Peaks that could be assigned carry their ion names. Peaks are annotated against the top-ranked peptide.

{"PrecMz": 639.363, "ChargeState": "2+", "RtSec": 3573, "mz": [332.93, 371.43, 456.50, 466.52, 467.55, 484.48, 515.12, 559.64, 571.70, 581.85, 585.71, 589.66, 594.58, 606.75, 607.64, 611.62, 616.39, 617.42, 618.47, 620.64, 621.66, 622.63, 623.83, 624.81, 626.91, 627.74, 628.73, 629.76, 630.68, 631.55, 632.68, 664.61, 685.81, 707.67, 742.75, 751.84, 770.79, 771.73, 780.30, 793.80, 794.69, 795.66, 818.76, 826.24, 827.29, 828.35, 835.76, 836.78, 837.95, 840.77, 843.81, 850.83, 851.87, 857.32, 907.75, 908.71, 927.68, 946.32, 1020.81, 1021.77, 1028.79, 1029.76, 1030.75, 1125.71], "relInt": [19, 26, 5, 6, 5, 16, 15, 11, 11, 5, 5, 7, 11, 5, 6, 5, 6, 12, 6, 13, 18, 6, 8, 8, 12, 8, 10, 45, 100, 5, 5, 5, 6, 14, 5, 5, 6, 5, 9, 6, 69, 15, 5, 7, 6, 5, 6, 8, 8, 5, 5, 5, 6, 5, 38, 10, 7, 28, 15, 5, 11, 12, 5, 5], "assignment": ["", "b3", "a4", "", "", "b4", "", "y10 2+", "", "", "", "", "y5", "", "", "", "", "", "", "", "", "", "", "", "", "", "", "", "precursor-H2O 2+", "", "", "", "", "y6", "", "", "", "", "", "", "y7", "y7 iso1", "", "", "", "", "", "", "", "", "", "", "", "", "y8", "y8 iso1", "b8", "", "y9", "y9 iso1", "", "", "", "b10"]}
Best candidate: C(+57.02)PILSLQDVVK(+6.02)
Estimated confidence: firm
Alternative assignments: none
Chemical formula: C50[13C]6H98N14O17S
Calculated monoisotopic mass: 1276.7156 Da
Observed mass: 1276.711 Da

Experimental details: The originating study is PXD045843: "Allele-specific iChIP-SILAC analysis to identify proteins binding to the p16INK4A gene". Species: Homo sapiens. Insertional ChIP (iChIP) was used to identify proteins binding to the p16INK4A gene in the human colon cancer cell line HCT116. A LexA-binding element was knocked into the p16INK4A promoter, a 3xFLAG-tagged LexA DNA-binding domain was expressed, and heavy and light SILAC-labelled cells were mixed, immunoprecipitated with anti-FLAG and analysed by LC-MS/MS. Experimental condition: strain: HCT116; material: cells; treatment: anti-FLAG immunoprecipitation (iChIP of p16INK4A locus). enzyme=trypsin. Peptides were fragmented with CID and the spectra were recorded on LTQ Orbitrap Velos. Fragment tolerance: 0.5 m/z.